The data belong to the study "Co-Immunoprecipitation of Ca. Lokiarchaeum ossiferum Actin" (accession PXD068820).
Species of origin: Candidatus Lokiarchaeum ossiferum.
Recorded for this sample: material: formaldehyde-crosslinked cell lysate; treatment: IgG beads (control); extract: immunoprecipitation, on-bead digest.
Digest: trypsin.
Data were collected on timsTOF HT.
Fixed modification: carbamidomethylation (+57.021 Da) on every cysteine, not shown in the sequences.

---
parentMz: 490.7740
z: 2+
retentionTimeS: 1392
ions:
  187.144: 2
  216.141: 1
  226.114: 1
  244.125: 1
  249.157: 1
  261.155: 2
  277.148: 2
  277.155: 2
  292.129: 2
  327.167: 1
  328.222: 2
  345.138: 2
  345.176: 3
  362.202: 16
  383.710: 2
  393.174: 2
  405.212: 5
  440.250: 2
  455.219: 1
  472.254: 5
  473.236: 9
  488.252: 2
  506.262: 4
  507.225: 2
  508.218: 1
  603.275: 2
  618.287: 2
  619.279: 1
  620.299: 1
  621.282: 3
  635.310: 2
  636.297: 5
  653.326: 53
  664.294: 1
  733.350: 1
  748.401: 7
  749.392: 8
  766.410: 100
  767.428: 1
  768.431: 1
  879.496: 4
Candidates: {"TIFEKNTK": 0.90}
Molecular formula: C44H73N11O14
Theoretical neutral mass: 979.5338 Da
Error: -0.4 ppm
Intensity explained: 59%
From protein: ATP-dependent RecD-like DNA helicase (NEF87_005055, A0ABY6HZD4)
Taxon: Candidatus Lokiarchaeum
Neutral mass: 979.533 Da
Order not fixed by the main ion series: E4-K8
Assignments: {"187.144": "a2", "345.176": "y3-NH3", "362.202": "b3", "383.710": "y6++", "405.212": "int(FEK)", "440.250": "y7++", "473.236": "b4-H2O", "748.401": "y6-H2O", "749.392": "y6-NH3", "766.410": "y6", "879.496": "y7"}